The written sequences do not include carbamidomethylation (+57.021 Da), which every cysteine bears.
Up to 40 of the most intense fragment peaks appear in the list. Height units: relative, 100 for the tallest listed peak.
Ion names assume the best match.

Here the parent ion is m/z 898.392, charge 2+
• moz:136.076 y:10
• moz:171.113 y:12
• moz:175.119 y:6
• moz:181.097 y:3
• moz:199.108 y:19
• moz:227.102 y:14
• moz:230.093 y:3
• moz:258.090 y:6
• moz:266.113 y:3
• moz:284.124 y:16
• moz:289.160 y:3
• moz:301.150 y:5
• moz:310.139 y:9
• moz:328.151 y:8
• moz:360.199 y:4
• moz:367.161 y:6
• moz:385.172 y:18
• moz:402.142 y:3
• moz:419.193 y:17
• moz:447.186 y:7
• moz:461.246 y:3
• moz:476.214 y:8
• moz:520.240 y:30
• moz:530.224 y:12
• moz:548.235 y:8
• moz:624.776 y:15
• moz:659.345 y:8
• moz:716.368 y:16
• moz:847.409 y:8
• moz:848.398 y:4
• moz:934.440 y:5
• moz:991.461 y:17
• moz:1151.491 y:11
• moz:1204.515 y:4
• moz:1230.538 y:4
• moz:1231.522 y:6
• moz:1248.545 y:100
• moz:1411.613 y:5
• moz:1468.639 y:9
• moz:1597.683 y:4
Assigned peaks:
- 175.119: y1 +R
- 289.160: y2 +N
- 360.199: y3 +A
- 461.246: y4 +T
- 659.345: y6 +PT
- 716.368: y7 +G
- 847.409: y8 +M
- 934.440: y9 +S
- 991.461: y10 +G
- 1151.491: y11 +C
- 1248.545: y12 +P
- 624.776: y12(2+)
- 1411.613: y13 +Y
- 1468.639: y14 +G
- 1597.683: y15 +E
- 199.108: b2 +TP
- 328.151: b3 +E
- 385.172: b4 +G
- 548.235: b5 +Y
- 1230.538: y12-H2O
- 1231.522: y12-NH3
- 181.097: b2-H2O
- 310.139: b3-H2O
- 367.161: b4-H2O
- 530.224: b5-H2O
- 171.113: a2
- 520.240: a5
- 227.102: int(PE)
- 258.090: int(PC)
- 266.113: int(PEG-H2O)
- 284.124: int(PEG)
- 402.142: int(PCGS)
- 447.186: int(PEGY)
- 136.076: imm Y
Candidate sequences:
  TPEGYPCGSMGPTTANR, 0.99
Mods: only the fixed ones; Molecular formula: C73H114N22O27S2; Calculated mass: 1794.7665 Da; Intensity explained: 91%; Backbone bonds with an ion: 14 of 16; Order not fixed by the main ion series: T1-P2, P12-T13

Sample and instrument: The sample: organism: human gut metagenome; material: feces. Cleavage enzyme: trypsin. Instrument used: Q Exactive HF.